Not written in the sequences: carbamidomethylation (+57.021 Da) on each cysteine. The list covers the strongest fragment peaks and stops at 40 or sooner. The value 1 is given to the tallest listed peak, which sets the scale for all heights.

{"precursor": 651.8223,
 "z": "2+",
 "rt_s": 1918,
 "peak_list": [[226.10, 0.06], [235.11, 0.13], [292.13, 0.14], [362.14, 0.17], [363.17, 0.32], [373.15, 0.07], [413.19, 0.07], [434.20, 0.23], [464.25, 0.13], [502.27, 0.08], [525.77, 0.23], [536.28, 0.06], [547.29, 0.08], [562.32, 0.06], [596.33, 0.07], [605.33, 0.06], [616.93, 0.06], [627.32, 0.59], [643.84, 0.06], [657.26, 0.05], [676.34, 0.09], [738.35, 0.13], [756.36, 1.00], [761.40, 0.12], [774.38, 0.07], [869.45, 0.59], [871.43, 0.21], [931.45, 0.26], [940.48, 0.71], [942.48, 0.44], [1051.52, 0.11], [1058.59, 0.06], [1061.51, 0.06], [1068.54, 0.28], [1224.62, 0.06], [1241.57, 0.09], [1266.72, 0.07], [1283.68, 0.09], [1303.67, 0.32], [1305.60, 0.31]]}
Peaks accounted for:
y4	464.25
y5	627.32
y6	756.36
y7	869.45
y8	940.48
y9	1068.54
b2	235.11
b3	363.17
b4	434.20
b5	547.29
b6	676.34
y6-H2O	738.35
y9-NH3	1051.52
y9-H2O(2+)	525.77
internal YQ	292.13
Hits:
  AYQAIEYSVMK 0.99
Formula: C59H91N13O18S; Precursor mass error: -1.9 ppm; Bonds covered: 6 of 10; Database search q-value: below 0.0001; Protein match: MFS transporter, DHA2 family, multidrug resistance protein (SAMN05444388_102478, A0A1M6WX80); Location: 477-487; Taxon: Flavobacterium johnsoniae; Precursor neutral mass: 1301.630 Da; Order not shown by the fragments: A1-Y2, S8-K11

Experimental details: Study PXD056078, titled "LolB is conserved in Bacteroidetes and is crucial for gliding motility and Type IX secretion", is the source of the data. The sample derives from Flavobacterium johnsoniae. Proteolysis: trypsin. Spectra were acquired on timsTOF Pro.